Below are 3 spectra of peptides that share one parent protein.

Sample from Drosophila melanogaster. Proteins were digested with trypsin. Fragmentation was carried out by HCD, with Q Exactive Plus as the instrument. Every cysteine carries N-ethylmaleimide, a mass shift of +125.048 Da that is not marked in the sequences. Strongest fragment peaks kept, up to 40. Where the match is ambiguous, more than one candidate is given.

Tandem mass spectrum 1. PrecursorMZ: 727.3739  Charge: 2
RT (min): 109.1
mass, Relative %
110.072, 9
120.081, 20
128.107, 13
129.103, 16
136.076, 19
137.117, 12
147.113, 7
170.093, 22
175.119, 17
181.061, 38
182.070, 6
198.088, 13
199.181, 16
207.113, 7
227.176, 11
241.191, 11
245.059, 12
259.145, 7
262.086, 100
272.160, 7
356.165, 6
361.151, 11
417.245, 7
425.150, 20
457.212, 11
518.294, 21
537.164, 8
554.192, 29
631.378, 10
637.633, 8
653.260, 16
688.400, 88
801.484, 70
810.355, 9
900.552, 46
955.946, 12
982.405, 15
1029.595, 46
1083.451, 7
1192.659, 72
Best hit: NM(ox)YEVIGLTLER
Match probability: 0.99
Ions assigned:
175.119  y1
417.245  y3
518.294  y4
631.378  y5
688.400  y6
801.484  y7
900.552  y8
1029.595  y9
1192.659  y10
262.086  b2
425.150  b3
554.192  b4
653.260  b5
198.088  b2-64
245.059  b2-17
361.151  b3-64
537.164  b4-17
272.160  int. GLT
136.076  imm. Y

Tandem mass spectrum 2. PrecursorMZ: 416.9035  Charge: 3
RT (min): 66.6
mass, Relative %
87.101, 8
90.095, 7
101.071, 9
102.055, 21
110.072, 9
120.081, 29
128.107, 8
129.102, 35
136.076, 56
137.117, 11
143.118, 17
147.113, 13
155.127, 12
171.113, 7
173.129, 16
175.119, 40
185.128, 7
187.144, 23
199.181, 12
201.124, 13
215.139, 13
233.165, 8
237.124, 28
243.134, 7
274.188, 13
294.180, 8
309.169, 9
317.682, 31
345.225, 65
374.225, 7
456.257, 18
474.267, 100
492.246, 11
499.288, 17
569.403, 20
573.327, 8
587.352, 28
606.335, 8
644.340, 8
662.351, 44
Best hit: GLKEAYLEAVR
Match probability: 0.99
Ions assigned:
175.119  y1
274.188  y2
345.225  y3
474.267  y4
587.352  y5
294.180  y5^2
171.113  b2
499.288  b5
662.351  b6
456.257  y4-18
644.340  b6-18
143.118  a2
215.139  int. LE-28
243.134  int. LE
492.246  int. KEAY
102.055  imm. E
136.076  imm. Y

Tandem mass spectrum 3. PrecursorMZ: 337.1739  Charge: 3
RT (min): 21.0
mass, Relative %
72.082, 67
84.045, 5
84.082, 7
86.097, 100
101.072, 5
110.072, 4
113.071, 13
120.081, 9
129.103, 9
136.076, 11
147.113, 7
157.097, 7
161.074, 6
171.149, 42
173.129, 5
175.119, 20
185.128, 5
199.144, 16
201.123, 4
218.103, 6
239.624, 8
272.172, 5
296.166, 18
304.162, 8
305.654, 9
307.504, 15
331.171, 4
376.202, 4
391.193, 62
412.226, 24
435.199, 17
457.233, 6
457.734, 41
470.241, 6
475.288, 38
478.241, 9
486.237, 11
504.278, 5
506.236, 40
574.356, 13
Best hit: YRDALSER
Match probability: 0.99
Ions assigned:
175.119  y1
304.162  y2
391.193  y3
504.278  y4
435.199  b3
218.103  b3^2
506.236  b4
478.241  a4
331.171  precursor-18^3
84.045  imm. E-18
86.097  imm. L/I
136.076  imm. Y

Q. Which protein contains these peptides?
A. Peptide-N(4)-(N-acetyl-beta-glucosaminyl)asparagine amidase (Pngl, Q7KRR5).

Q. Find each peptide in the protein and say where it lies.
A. GLKEAYLEAVR (27-37), YRDALSER (107-114), NMYEVIGLTLER (424-435).

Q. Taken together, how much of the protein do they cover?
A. The peptides cover 31 of the 631 residues, i.e. 5%.